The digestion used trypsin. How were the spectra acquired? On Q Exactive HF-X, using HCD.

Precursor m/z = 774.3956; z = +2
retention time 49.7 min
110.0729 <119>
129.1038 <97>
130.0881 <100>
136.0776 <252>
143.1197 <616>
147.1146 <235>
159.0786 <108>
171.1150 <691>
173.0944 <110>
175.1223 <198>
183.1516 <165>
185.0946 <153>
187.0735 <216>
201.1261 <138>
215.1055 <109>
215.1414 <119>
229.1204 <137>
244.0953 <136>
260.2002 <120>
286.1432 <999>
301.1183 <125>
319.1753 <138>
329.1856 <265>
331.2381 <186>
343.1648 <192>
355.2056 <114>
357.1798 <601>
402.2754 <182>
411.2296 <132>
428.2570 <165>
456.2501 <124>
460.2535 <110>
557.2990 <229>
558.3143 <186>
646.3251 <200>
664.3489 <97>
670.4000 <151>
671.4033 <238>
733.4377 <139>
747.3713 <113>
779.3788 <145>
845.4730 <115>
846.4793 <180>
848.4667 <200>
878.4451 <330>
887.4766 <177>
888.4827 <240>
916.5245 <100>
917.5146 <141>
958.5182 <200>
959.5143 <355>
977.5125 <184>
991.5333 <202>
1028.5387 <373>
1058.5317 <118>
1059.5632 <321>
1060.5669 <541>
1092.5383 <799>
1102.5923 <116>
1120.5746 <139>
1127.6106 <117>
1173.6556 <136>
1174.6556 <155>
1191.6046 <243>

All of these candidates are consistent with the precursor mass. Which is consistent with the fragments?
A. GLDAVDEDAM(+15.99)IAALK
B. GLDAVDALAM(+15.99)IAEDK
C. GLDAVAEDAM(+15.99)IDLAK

Candidate A: GLDAVDEDAM(+15.99)IAALK.

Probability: 99%
Peak annotations:
ion	m/z
y1	147.1146
y2	260.2002
y3	331.2381
y4	402.2754
y7	733.4377
y8	848.4667
y9	977.5125
y10	1092.5383
y11	1191.6046
b2	171.1150
b3	286.1432
b4	357.1798
b5	456.2501
y1-H2O	129.1038
y1-NH3	130.0881
y10-CH4SO	1028.5387
y11-CH4SO	1127.6106
a2	143.1197
a4	329.1856
a5	428.2570